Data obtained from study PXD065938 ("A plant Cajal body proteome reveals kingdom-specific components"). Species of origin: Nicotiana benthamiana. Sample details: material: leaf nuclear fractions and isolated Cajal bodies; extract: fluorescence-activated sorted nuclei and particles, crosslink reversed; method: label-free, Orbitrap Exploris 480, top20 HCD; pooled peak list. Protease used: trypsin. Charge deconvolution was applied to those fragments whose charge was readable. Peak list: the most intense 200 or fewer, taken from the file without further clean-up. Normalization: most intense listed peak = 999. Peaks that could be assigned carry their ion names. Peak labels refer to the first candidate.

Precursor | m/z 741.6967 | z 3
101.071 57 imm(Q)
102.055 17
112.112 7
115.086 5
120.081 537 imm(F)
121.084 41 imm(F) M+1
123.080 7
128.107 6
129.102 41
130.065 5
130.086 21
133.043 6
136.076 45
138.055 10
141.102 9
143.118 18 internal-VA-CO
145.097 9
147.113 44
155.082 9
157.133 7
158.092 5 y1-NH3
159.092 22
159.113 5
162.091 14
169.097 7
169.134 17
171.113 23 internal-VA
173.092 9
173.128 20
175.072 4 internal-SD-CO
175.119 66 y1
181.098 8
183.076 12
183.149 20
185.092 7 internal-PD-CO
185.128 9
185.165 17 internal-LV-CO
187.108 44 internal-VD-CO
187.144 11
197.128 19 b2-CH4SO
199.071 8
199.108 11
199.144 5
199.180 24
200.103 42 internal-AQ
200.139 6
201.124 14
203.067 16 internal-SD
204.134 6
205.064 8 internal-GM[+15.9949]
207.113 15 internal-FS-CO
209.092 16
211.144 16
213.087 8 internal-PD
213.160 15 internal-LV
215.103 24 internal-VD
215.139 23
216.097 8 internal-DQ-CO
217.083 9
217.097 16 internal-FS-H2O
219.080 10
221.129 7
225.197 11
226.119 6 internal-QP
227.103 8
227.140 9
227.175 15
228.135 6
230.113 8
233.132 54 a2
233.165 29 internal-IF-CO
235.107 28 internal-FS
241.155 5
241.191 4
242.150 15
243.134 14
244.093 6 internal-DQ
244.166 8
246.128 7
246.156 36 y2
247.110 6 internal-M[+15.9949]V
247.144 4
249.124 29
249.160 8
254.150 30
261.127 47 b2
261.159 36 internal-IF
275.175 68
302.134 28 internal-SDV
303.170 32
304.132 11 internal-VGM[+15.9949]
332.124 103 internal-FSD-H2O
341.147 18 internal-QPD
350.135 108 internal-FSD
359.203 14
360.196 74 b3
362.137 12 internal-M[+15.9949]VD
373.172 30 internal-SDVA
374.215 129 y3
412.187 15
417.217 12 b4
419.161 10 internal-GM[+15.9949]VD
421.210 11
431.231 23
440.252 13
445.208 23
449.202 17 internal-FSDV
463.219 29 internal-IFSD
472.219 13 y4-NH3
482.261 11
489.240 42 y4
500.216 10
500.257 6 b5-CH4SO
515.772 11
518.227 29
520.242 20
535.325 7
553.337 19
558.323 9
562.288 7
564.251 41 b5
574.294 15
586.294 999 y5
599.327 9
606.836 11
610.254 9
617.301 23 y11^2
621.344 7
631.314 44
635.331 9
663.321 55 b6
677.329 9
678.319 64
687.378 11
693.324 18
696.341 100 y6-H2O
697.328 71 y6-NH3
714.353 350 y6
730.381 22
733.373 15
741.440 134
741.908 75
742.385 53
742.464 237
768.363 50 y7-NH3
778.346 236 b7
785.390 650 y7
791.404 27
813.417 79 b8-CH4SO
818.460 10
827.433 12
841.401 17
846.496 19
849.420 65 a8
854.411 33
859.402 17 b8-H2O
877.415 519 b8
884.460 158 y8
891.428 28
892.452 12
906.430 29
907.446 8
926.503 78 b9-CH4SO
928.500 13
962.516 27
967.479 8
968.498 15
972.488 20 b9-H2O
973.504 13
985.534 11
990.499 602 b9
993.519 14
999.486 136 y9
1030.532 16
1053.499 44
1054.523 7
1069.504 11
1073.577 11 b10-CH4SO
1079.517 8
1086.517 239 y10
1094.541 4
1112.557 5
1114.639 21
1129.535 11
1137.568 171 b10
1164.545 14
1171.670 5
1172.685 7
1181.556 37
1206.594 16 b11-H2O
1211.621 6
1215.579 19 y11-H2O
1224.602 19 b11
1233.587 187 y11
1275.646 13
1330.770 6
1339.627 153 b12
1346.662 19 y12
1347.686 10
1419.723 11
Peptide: M[+15.9949]LVGM[+15.9949]VDVIFSDVAQPDQAR (99%)
Mods: oxidation on M1 and oxidation on M5
Chemical formula: C95H155N25O32S2
Precursor mass error: -1.3 ppm
Backbone bonds with an ion: 18 of 19
Neutral mass: 2222.068 Da